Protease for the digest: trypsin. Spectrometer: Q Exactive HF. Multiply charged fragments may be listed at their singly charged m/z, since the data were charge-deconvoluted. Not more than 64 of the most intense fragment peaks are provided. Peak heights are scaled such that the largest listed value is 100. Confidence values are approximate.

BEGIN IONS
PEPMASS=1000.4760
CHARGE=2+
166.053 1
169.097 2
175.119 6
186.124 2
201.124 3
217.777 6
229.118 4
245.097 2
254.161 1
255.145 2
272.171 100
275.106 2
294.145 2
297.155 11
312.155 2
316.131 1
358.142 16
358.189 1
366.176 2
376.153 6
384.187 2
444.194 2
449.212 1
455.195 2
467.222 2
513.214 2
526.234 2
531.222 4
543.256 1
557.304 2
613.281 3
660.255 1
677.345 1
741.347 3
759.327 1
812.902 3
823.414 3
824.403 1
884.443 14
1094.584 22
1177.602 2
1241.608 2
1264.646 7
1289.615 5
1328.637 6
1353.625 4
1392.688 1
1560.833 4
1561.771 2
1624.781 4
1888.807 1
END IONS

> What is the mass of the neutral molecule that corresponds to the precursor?
In daltons, 1998.937, from (m/z − 1.00728) × 2.

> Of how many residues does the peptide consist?
It has 18 residues.

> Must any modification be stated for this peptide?
Yes, it is modified: oxidation on M3 and oxidation on M8.

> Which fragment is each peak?
175.12,y1
272.17,y2
557.30,y5
884.44,y8
1094.58,y10
1241.61,y11
1328.64,y12
1624.78,y15
812.90,y15^2+
229.12,b2
376.15,b3
759.33,b7
254.16,y2-18
255.15,y2-17
1264.65,y12-64
312.16,b3-64
358.14,b3-18
455.20,b4-18
526.23,b5-18
201.12,a2
169.10,internal-PA
245.10,internal-M[Oxidation]P
297.16,internal-PAQ
316.13,internal-M[Oxidation]PA
384.19,internal-PAQS
531.22,internal-PAQSM[Oxidation]
613.28,internal-PTELGD

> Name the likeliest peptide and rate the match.
EVM[Oxidation]PAQSM[Oxidation]PLPTELGDPR, almost certain

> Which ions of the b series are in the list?
b2, b3 and b7.

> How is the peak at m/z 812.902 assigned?
m/z 812.902: y15^2+, the last 15 residues (PAQSMPLPTELGDPR), charge 2+.